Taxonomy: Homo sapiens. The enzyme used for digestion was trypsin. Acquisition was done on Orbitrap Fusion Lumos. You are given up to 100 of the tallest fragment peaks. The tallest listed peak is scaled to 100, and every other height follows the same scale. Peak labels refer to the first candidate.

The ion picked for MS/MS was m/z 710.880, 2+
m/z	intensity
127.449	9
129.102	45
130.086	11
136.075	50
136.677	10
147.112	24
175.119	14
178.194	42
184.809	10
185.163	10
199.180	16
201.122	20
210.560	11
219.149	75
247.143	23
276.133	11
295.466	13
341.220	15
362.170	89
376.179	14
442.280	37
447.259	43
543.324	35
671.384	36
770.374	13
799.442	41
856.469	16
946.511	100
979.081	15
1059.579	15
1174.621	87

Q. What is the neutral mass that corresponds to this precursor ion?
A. Applying (m/z − 1.00728) × 2 yields 1419.745 Da.

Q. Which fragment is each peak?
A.
175.119,y1
442.280,y4
543.324,y5
671.384,y6
799.442,y7
946.511,y8
1174.621,y10
247.143,b2
362.170,b3
219.149,a2
276.133,int. FQ

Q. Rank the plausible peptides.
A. FVDIFQQTPLGR, 99%

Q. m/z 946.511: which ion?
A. The m/z 946.511 peak is y8, meaning the last 8 residues (FQQTPLGR), charge 1+.

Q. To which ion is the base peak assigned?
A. The ion observed at m/z 946.511 is y8. It represents the last 8 residues (FQQTPLGR), charge 1+.